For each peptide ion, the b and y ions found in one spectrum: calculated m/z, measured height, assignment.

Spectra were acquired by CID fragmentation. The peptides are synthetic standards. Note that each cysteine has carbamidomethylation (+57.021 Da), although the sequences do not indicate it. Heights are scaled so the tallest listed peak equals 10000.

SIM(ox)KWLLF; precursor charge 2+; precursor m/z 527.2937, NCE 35
166.086 <4070> <y(1)>
201.123 <2559> <b(2)>
279.170 <4302> <y(2)>
331.670 <465> <b(5)++>
348.159 <814> <b(3)>
353.718 <233> <y(5)++>
388.212 <349> <b(6)++>
392.254 <1047> <y(3)>
427.236 <2441> <y(6)++>
444.754 <7324> <b(7)++>
476.254 <814> <b(4)>
483.778 <1744> <y(7)++>
578.334 <233> <y(4)>
662.333 <581> <b(5)>
706.429 <1744> <y(5)>
775.417 <4302> <b(6)>
853.464 <8257> <y(6)>
888.501 <10000> <b(7)>

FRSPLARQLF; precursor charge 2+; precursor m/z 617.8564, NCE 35
279.170 <300> <y(2)>
304.177 <2100> <b(2)>
336.695 <200> <b(6)++>
374.229 <400> <y(6)++>
391.209 <1100> <b(3)>
407.229 <200> <y(3)>
414.746 <3301> <b(7)++>
422.756 <400> <y(7)++>
478.775 <2500> <b(8)++>
488.262 <700> <b(4)>
535.317 <2400> <b(9)++>
544.322 <10000> <y(9)++>
563.330 <800> <y(4)>
601.346 <1600> <b(5)>
634.367 <800> <y(5)>
672.383 <1300> <b(6)>
747.451 <300> <y(6)>
828.484 <500> <b(7)>
844.504 <3899> <y(7)>
931.536 <5000> <y(8)>
956.542 <100> <b(8)>
1069.626 <100> <b(9)>

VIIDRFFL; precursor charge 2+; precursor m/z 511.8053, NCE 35
213.160 <2800> <b(2)>
279.170 <600> <y(2)>
326.244 <400> <b(3)>
405.729 <900> <y(6)++>
426.239 <200> <y(3)>
441.271 <200> <b(4)>
446.258 <1500> <b(7)++>
462.271 <100> <y(7)++>
582.340 <200> <y(4)>
597.372 <400> <b(5)>
697.367 <1600> <y(5)>
744.440 <1000> <b(6)>
810.451 <10000> <y(6)>
891.509 <1500> <b(7)>
923.535 <200> <y(7)>

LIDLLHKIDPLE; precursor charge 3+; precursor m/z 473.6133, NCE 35
148.060 <700> <y(1)>
227.175 <1200> <b(2)>
261.145 <200> <y(2)>
342.202 <900> <b(3)>
357.705 <100> <y(6)++>
358.197 <600> <y(3)>
417.266 <400> <b(7)++>
426.235 <700> <y(7)++>
455.286 <2700> <b(4)>
482.777 <300> <y(8)++>
531.321 <1000> <b(9)++>
539.319 <500> <y(9)++>
568.370 <200> <b(5)>
579.848 <500> <b(10)++>
586.308 <100> <y(5)>
596.832 <9199> <y(10)++>
636.390 <10000> <b(11)++>
653.374 <4199> <y(11)++>
705.429 <200> <b(6)>
714.403 <100> <y(6)>
851.462 <100> <y(7)>

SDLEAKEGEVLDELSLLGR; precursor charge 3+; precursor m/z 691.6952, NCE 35
232.140 <2700> <y(2)>
316.150 <300> <b(3)>
345.224 <3601> <y(3)>
445.193 <400> <b(4)>
451.751 <300> <y(8)++>
458.309 <4199> <y(4)>
508.293 <600> <y(9)++>
516.230 <900> <b(5)>
529.754 <1200> <b(10)++>
545.341 <6401> <y(5)>
557.827 <400> <y(10)++>
586.296 <1500> <b(11)++>
643.809 <1400> <b(12)++>
644.325 <1700> <b(6)>
650.859 <200> <y(12)++>
658.425 <2300> <y(6)>
708.330 <3201> <b(13)++>
715.380 <200> <y(13)++>
764.872 <5801> <b(14)++>
773.368 <200> <b(7)>
779.428 <300> <y(14)++>
787.467 <1100> <y(7)>
808.388 <4800> <b(15)++>
814.946 <700> <y(15)++>
830.389 <200> <b(8)>
864.931 <4700> <b(16)++>
879.468 <700> <y(16)++>
902.494 <2500> <y(8)>
921.473 <10000> <b(17)++>
936.010 <500> <y(17)++>
949.983 <2700> <b(18)++>
959.432 <700> <b(9)>
1015.578 <600> <y(9)>
1058.500 <1500> <b(10)>
1171.584 <500> <b(11)>
1286.611 <200> <b(12)>
1415.654 <100> <b(13)>

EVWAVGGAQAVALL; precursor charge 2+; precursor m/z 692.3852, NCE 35
229.118 <100> <b(2)>
245.186 <200> <y(2)>
415.292 <9502> <y(4)>
486.329 <2700> <y(5)>
585.303 <300> <b(5)>
614.387 <300> <y(6)>
642.325 <300> <b(6)>
799.467 <100> <y(9)>
898.536 <2400> <y(10)>
969.573 <10000> <y(11)>
1139.584 <800> <b(12)>
1155.652 <100> <y(12)>
1252.668 <200> <b(13)>